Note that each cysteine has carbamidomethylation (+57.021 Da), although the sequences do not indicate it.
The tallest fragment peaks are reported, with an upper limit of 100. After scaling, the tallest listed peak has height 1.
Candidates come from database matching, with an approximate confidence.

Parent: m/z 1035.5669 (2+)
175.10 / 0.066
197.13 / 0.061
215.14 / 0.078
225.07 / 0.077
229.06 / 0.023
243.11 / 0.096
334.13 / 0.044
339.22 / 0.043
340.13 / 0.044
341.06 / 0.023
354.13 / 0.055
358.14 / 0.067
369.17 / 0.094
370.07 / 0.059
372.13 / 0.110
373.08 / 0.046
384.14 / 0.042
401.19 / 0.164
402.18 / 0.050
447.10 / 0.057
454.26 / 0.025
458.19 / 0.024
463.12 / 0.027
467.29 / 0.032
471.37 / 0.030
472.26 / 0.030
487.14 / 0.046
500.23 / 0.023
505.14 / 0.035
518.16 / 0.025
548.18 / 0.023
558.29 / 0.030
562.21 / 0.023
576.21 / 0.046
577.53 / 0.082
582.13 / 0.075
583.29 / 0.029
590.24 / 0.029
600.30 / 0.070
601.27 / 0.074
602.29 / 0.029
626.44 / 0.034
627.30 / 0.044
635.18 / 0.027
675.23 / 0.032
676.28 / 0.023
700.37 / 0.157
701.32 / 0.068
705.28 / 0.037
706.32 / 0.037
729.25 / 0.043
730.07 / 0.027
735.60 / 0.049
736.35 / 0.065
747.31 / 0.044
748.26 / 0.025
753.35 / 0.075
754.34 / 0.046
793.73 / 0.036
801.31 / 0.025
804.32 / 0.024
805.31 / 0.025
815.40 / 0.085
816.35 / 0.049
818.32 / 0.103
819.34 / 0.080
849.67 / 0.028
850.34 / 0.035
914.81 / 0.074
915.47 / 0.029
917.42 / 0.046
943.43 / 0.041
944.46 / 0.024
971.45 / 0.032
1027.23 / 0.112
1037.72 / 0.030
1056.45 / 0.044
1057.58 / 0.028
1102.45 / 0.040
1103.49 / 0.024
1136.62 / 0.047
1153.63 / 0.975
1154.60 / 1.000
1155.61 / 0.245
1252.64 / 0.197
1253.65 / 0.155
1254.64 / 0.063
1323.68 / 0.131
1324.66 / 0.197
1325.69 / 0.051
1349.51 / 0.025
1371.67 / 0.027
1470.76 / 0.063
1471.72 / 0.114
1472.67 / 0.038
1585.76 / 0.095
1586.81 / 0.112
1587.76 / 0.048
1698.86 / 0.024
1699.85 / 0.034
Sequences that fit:
#1 EIELDFAVPLKDVTVPER (confidence 90%)
Modifications: none; Molecular formula: C94H152N22O30; Calculated monoisotopic mass: 2069.1045 Da; Precursor mass error: +7.1 ppm; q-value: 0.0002; From protein: Titin (TTN, Q8WZ42); Location: 12410-12427; Organism: Homo sapiens; Measured neutral mass: 2069.119 Da
Peak labels:
  175.10 y1
  215.14 a2
  225.07 b2-H2O
  243.11 b2
  354.13 b3-H2O
  372.13 b3
  384.14 y3-NH3
  401.19 y3
  402.18 y3+i
  467.29 b4-H2O
  500.23 y4
  577.53 y10²⁺
  582.13 b5-H2O
  600.30 b5
  601.27 y5
  602.29 y5+i
  700.37 y6
  701.32 y6+i
  729.25 b6-H2O
  747.31 b6
  748.26 b6+i
  815.40 y7
  816.35 y7+i
  818.32 b7
  917.42 b8
  943.43 y8
  944.46 y8+i
  1136.62 y10-NH3
  1153.63 y10
  1252.64 y11
  1253.65 y11+i
  1323.68 y12
  1470.76 y13
  1585.76 y14
  1586.81 y14+i
  1698.86 y15

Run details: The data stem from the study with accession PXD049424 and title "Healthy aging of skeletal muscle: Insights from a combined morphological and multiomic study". The material is from Homo sapiens. Sample conditions: material: skeletal muscle biopsy; clinical group: healthy (no neuromuscular disorder); extract: whole tissue protein lysate, tryptic digest. Proteins were subjected to digestion with trypsin. Instrument and fragmentation method: Orbitrap Fusion Lumos, HCD. The fragment scans are low resolution (about ±0.5 m/z).